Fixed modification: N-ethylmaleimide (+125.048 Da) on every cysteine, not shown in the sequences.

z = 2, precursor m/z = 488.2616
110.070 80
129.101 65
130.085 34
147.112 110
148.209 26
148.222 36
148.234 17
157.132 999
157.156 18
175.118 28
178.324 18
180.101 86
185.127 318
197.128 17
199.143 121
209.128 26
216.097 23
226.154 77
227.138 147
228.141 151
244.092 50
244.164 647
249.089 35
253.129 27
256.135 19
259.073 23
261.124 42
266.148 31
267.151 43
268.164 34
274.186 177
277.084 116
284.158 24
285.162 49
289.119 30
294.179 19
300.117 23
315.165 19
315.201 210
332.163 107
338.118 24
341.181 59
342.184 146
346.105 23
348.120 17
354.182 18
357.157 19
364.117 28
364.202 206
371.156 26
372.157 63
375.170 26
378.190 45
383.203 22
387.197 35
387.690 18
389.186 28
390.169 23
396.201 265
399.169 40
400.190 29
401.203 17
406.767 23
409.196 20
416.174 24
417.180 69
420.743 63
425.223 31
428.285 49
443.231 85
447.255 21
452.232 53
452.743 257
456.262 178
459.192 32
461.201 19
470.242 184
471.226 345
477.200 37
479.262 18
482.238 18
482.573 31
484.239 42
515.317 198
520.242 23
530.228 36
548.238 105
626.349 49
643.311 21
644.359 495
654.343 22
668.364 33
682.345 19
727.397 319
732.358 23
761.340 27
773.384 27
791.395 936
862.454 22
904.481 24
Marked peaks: 147.112: y1, 244.164: y2, 315.201: y3, 428.285: y4, 515.317: y5, 644.359: y6, 791.395: y7, 396.201: y7^2, 904.481: y8, 452.743: y8^2, 185.127: b2, 332.163: b3, 461.201: b4, 548.238: b5, 732.358: b7, 129.101: y1-H2O, 130.085: y1-NH3, 226.154: y2-H2O, 227.138: y2-NH3, 626.349: y6-H2O, 727.397: y7-CH4SO, 773.384: y7-H2O, 364.202: y7-CH4SO^2, 387.197: y7-H2O^2, 387.690: y7-NH3^2, 420.743: y8-CH4SO^2, 268.164: b3-CH4SO, 484.239: b5-CH4SO, 530.228: b5-H2O, 643.311: b6-H2O, 668.364: b7-CH4SO, 157.132: a2, 520.242: a5, 456.262: precursor-CH4SO^2, 249.089: int M[+15.9949]E-CO, 259.073: int M[+15.9949]E-H2O, 261.124: int LM[+15.9949], 277.084: int M[+15.9949]E, 346.105: int M[+15.9949]ES-H2O, 364.117: int M[+15.9949]ES, 372.157: int LM[+15.9949]E-H2O, 390.169: int LM[+15.9949]E, 401.203: int ESLA, 477.200: int LM[+15.9949]ES
Interpretation: ALM[+15.9949]ESLAPK [99%]
Modified residues: oxidation on M3
Elemental formula: C42H74N10O14S
Theoretical neutral mass: 974.5107 Da
Precursor error: -2.1 ppm
Share of listed intensity explained: 71%
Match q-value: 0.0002
Neutral mass: 974.509 Da

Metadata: Organisms in this study: Yarrowia lipolytica and Rhodotorula toruloides. Sample details: strain: IFO0880; material: cells; method: label-free data-dependent acquisition, Orbitrap Fusion Lumos. Digestion was done with trypsin. Peptides were fragmented with HCD.